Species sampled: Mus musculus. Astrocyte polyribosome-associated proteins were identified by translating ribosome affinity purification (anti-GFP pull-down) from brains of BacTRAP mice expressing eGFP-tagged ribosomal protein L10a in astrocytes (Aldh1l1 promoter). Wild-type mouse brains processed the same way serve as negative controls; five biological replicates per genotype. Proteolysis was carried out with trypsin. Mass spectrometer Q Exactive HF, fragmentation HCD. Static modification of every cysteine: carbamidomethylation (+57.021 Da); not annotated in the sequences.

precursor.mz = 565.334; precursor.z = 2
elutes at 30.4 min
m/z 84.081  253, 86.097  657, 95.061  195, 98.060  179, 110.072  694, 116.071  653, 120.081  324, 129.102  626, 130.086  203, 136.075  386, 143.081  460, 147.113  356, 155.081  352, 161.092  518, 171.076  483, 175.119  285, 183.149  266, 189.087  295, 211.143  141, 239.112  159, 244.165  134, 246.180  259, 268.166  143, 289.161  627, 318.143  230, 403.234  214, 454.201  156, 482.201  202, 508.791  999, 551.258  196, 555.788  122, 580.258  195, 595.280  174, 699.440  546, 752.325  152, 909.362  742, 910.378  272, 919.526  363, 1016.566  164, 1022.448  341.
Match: LPGYPVKEVK
Probability: 99%
Molecular formula: C54H88N12O14; Cleavages seen: 6 of 9; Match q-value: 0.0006; Species: Mus musculus; Neutral mass: 1128.653 Da; Stretches of unproven order: P5-E8
Peak annotations: 147.113 is y1; 246.180 is y2; 699.440 is y6; 919.526 is y8; 1016.566 is y9; 508.791 is y9++; 211.143 is b2; 268.166 is b3; 129.102 is y1-H2O; 130.086 is y1-NH3; 183.149 is a2; 318.143 is PGY internal; 84.081 is imm. K-NH3; 86.097 is imm. L/I; 136.075 is imm. Y